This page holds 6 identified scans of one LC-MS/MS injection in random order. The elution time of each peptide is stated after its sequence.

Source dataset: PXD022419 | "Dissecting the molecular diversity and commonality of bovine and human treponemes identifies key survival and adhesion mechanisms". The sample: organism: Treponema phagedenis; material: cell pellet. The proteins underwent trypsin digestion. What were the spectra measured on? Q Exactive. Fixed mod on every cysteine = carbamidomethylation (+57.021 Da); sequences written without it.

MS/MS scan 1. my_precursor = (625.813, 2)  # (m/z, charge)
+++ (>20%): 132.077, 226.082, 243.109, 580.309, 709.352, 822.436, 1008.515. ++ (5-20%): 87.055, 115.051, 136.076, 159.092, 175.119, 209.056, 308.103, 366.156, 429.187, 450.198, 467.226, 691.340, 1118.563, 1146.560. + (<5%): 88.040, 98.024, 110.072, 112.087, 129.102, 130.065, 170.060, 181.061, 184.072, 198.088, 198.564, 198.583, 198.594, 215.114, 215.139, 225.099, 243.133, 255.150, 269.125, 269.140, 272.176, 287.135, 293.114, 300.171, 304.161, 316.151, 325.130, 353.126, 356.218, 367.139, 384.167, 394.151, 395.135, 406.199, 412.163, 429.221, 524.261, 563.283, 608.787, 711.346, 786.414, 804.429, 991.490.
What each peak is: 175.119 y1+ +R, 304.161 y2+ +E, 467.226 y3+ +Y, 580.309 y4+ +L, 709.352 y5+ +E, 822.436 y6+ +L, 1008.515 y7+ +W, 243.109 b2+ +NQ, 429.187 b3+ +W, 287.135 y2-NH3+, 450.198 y3-NH3+, 563.283 y4-NH3+, 691.340 y5-H2O+, 804.429 y6-H2O+, 991.490 y7-NH3+, 1118.563 y8-H2O+, 225.099 b2-H2O+, 226.082 b2-NH3+, 412.163 b3-NH3+, 524.261 b4-H2O+, 87.055 a1+, 215.114 a2+, 215.139 int LE-CO, 243.133 int LE, 272.176 int WL-CO, 293.114 int YE, 300.171 int WL, 356.218 int LEL, 406.199 int ELY, 112.087 Imm-R-NH3, 136.076 Imm-Y, 159.092 Imm-W
Leading candidate: NQWLELYER
Posterior probability: 0.99
tR = 56.2 min

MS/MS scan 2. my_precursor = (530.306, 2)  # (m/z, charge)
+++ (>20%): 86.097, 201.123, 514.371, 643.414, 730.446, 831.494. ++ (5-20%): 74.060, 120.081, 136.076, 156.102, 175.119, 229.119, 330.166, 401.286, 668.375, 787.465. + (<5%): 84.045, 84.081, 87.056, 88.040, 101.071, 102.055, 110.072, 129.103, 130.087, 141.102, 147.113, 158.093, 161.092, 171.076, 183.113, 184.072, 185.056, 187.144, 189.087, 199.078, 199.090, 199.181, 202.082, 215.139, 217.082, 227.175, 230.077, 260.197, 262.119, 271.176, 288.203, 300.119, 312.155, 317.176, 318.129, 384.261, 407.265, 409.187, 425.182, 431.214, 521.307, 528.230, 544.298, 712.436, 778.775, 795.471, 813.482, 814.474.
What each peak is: 175.119 y1+ +R, 288.203 y2+ +L, 401.286 y3+ +L, 514.371 y4+ +I, 643.414 y5+ +E, 730.446 y6+ +S, 831.494 y7+ +T, 229.119 b2+ +DI, 330.166 b3+ +T, 158.093 y1-NH3+, 271.176 y2-NH3+, 384.261 y3-NH3+, 712.436 y6-H2O+, 813.482 y7-H2O+, 814.474 y7-NH3+, 312.155 b3-H2O+, 528.230 b5-H2O+, 88.040 a1+, 201.123 a2+, 161.092 int TS-CO, 171.076 int TS-H2O, 187.144 int IT-CO, 189.087 int TS, 199.181 int IL-CO, 215.139 int IT, 217.082 int SE, 227.175 int IL, 300.119 int TSE-H2O, 318.129 int TSE, 431.214 int ITSE, 74.060 Imm-T, 84.045 Imm-E-H2O, 86.097 Imm-L/I, 102.055 Imm-E
Leading candidate: DITSEILLR
Posterior probability: 0.99
tR = 60.9 min

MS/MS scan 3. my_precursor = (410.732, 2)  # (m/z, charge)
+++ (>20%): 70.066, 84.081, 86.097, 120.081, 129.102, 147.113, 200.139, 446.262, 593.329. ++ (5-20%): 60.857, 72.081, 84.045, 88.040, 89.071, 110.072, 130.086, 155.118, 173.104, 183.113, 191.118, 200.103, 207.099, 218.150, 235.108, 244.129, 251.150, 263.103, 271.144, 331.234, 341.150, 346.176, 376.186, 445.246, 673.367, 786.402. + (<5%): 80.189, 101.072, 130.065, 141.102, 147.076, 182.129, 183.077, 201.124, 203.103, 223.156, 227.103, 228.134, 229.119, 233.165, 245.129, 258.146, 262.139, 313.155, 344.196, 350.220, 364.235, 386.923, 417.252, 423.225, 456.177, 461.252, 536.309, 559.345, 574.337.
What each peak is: 147.113 y1+ +K, 218.150 y2+ +A, 331.234 y3+ +L, 446.262 y4+ +D, 593.329 y5+ +F, 228.134 b2+ +NL, 129.102 y1-H2O+, 130.086 y1-NH3+, 201.124 y2-NH3+, 200.139 a2+, 229.119 int DL, 235.108 int FD-CO, 263.103 int FD, 376.186 int LFD, 84.081 Imm-K-NH3, 86.097 Imm-L/I, 88.040 Imm-D, 120.081 Imm-F
Leading candidate: NLFDLAK
Posterior probability: 0.95
tR = 53.3 min

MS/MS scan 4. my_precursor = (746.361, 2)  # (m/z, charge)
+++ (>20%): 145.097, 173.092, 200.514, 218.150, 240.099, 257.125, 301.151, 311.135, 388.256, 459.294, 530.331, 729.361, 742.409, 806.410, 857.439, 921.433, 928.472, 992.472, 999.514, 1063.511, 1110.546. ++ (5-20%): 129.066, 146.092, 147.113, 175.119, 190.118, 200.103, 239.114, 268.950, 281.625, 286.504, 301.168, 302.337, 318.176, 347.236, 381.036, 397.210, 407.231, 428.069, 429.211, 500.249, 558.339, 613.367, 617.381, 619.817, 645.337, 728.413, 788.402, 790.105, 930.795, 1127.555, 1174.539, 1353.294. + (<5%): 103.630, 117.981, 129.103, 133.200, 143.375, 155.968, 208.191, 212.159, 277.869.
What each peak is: 147.113 y1+ +K, 218.150 y2+ +A, 388.256 y4+ +GL, 459.294 y5+ +A, 530.331 y6+ +A, 806.410 y8+ +EM[Oxidation], 921.433 y9+ +D, 992.472 y10+ +A, 1063.511 y11+ +A, 173.092 b2+ +TA, 301.151 b3+ +Q, 429.211 b4+ +Q, 500.249 b5+ +A, 129.103 y1-H2O+, 613.367 y7-CH4SO+, 742.409 y8-CH4SO+, 788.402 y8-H2O+, 857.439 y9-CH4SO+, 928.472 y10-CH4SO+, 999.514 y11-CH4SO+, 1174.539 y12-NH3+, 145.097 a2+, 200.103 int AAG
Leading candidate: TAQQAADEM[Oxidation]AAGLAK
Posterior probability: 0.99
tR = 29.1 min

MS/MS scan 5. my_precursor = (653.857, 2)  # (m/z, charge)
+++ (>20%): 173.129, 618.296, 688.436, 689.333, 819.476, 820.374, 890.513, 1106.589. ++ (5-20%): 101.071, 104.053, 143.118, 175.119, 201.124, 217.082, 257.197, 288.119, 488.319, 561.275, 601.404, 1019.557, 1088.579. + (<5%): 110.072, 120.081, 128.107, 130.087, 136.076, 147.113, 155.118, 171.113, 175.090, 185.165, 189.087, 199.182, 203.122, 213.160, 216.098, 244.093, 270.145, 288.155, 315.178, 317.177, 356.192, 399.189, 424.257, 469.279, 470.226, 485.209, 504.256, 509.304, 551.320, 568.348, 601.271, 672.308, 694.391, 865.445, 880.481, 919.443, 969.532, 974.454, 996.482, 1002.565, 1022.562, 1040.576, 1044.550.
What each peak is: 175.119 y1+ +R, 488.319 y4+ +SLL, 601.404 y5+ +L, 688.436 y6+ +S, 819.476 y7+ +M, 890.513 y8+ +A, 1019.557 y9+ +E, 1106.589 y10+ +S, 201.124 b2+ +TV, 288.155 b3+ +S, 1088.579 y10-H2O+, 270.145 b3-H2O+, 399.189 b4-H2O+, 470.226 b5-H2O+, 601.271 b6-H2O+, 173.129 a2+, 189.087 int SE-CO, 217.082 int SE, 288.119 int SEA, 104.053 Imm-M
Leading candidate: TVSEAMSLSLLR
Posterior probability: 0.99
Likely interfering peptide: LGGQIVGSISGAVMAGGSQNR [z=3] - 171.113 b2+, 356.192 b4+, 469.279 b5+, 504.256 y4+, 561.275 y5+, 568.348 b6+, 618.296 y6+, 689.333 y7+, 820.374 y8+, 919.443 y9+, 969.532 b11+, 1040.576 b12+
tR = 57.7 min

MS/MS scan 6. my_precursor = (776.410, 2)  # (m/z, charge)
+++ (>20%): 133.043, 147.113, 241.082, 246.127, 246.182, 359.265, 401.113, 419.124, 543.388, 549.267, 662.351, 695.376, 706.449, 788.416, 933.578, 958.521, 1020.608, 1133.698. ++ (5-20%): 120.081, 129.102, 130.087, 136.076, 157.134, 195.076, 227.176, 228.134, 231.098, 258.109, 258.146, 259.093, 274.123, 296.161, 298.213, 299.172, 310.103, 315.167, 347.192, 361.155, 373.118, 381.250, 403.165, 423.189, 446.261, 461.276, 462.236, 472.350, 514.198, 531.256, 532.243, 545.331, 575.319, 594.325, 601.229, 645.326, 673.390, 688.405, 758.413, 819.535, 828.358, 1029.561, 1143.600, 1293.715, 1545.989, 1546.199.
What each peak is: 147.113 y1+ +K, 246.182 y2+ +V, 359.265 y3+ +L, 472.350 y4+ +I, 543.388 y5+ +A, 706.449 y6+ +Y, 819.535 y7+ +I, 933.578 y8+ +N, 1020.608 y9+ +S, 1133.698 y10+ +L, 1293.715 y11+ +C, 259.093 b2+ +EE, 419.124 b3+ +C, 129.102 y1-H2O+, 130.087 y1-NH3+, 241.082 b2-H2O+, 401.113 b3-H2O+, 514.198 b4-H2O+, 601.229 b5-H2O+, 828.358 b7-H2O+, 231.098 a2+, 227.176 int IL, 228.134 int NI, 246.127 int CL-CO, 274.123 int CL, 298.213 int AIL, 315.167 int LSN, 361.155 int CLS, 403.165 int ECL, 461.276 int IYAI, 462.236 int NIYA, 133.043 Imm-C(cam), 136.076 Imm-Y
Leading candidate: EECLSNIYAILVK
Posterior probability: 0.99
tR = 70.2 min